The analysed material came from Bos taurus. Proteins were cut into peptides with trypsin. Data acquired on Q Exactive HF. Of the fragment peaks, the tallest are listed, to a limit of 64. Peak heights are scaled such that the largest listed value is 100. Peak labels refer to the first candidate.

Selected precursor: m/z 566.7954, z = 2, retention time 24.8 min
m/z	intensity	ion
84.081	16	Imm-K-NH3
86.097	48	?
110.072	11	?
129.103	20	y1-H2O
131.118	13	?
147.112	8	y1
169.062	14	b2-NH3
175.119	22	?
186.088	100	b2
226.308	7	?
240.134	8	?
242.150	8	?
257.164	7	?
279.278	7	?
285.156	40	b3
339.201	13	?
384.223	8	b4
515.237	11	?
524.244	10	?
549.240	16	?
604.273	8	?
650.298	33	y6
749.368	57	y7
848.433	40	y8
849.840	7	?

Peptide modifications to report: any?
No, none to report.

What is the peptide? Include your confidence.
ANVVVTGEESK, confident, 99%

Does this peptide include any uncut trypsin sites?
No site was missed.

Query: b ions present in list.
b2, b3 and b4.